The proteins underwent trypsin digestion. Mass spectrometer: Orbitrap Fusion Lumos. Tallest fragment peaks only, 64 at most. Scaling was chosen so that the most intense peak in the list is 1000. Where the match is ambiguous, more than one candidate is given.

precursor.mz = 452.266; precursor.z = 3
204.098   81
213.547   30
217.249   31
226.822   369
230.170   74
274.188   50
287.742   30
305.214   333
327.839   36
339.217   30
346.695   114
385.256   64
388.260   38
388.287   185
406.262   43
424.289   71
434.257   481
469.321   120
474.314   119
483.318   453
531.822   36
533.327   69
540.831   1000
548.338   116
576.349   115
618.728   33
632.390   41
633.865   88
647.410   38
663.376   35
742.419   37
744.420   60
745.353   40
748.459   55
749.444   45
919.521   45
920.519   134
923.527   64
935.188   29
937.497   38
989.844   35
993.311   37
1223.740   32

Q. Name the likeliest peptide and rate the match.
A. [+304.2071]-EVK[+304.2071]DANA
Assignment confidence: 0.90

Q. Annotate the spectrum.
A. 204.098 y2, 434.257 b1, 533.327 b2, 483.318 b3++, 540.831 b4++, 576.349 b5++, 474.314 b3-H2O++, 531.822 b4-H2O++, 406.262 a1, 548.338 internal K[+304.2071]D, 647.410 internal VK[+304.2071]D, 305.214 tag ion

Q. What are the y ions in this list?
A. y2.

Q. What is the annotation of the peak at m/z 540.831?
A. That peak, m/z 540.831, is b4++: the first 4 residues (EVKD), charge 2+.

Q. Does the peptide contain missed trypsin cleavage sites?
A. 1, namely after K3.